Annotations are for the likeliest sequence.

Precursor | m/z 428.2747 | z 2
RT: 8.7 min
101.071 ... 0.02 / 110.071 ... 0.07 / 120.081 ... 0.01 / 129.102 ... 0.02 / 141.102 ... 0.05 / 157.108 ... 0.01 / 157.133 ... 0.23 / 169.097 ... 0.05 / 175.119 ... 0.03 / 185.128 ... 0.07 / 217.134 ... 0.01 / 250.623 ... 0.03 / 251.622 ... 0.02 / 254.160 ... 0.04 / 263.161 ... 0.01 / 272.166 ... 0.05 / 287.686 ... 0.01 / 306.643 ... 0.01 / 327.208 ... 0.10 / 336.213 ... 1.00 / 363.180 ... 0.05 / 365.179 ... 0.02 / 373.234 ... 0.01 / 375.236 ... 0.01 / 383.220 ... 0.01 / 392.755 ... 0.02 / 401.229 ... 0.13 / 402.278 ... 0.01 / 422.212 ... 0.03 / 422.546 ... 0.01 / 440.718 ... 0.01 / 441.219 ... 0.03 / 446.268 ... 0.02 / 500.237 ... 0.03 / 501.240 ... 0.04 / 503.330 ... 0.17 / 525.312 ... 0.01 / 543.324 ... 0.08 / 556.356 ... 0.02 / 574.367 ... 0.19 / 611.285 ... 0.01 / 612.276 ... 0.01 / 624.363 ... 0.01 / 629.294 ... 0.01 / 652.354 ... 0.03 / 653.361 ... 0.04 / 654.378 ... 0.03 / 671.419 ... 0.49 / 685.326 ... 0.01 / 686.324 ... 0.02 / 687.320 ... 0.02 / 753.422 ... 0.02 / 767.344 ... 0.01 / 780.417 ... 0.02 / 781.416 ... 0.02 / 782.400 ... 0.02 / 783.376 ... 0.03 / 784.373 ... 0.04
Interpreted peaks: y3 402.278 | y4 503.330 | y5 574.367 | y5(2+) 287.686 | y6 671.419 | y6(2+) 336.213 | y7(2+) 392.755 | b2 185.128 | y1-H2O 129.102 | y5-H2O 556.356 | y6-H2O(2+) 327.208 | a2 157.133 | PA-CO internal 141.102 | PA internal 169.097 | PATVR internal 525.312
Candidates, best first:
* ALPATVRK [firm]
Formula: C38H70N12O10
Calculated mass: 854.5338 Da
Mass error: +1.2 ppm
Backbone bonds with an ion: 5 of 7
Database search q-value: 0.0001
Measured neutral mass: 854.535 Da
Probable co-eluting peptide: RPFPPGQHGMR [z=3] - y1 175.119 | b2 254.160 | y3 363.180 | b3 401.229 | y4 500.237 | b6 652.354 | b7 780.417

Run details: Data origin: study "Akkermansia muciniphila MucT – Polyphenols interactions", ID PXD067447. The sample was prepared from Akkermansia muciniphila ATCC BAA-835. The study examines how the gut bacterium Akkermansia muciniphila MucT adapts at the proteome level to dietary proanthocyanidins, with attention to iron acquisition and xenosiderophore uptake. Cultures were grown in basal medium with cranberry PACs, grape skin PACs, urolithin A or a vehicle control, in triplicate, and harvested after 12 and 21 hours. Experimental condition: strain: MucT (ATCC BAA-835); material: cells; medium: basal medium; treatment: vehicle control; time: 12 h. The protein sample was treated with trypsin for digestion. The peptide ions were fragmented by HCD; the mass spectrometer was Orbitrap Exploris 480.